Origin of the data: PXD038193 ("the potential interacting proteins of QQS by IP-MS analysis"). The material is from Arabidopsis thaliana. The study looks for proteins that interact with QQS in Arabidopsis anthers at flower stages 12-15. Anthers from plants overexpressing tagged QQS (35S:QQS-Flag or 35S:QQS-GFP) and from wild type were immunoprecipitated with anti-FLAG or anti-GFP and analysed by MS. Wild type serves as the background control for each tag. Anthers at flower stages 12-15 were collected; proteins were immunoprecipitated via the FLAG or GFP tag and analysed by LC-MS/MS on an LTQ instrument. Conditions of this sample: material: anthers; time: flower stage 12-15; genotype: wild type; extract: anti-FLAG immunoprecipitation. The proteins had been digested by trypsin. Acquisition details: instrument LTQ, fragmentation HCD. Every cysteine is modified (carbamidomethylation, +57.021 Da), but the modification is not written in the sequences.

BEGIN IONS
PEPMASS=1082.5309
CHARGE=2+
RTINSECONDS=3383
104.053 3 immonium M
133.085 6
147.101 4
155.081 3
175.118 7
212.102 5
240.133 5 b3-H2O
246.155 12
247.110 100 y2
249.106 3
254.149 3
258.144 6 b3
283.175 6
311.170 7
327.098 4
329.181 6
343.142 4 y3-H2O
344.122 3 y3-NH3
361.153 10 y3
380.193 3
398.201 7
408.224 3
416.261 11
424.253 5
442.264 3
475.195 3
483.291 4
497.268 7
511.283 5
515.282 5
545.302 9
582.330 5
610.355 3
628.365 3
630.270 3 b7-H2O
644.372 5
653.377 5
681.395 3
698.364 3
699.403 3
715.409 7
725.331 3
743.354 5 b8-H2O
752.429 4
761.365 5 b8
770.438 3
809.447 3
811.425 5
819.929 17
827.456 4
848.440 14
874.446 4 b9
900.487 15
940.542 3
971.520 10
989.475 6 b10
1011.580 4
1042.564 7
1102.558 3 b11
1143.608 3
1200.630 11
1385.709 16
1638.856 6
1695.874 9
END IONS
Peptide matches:
1. SGLSSDTLLDILDLGAMTNPM (prob. 90%)
Modifications: none; Error: +1.5 ppm; Bonds covered: 7 of 20; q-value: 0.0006; Neutral mass: 2163.047 Da; Order not shown by the fragments: S1-L3, S4-L8, L12-T18, P20-M21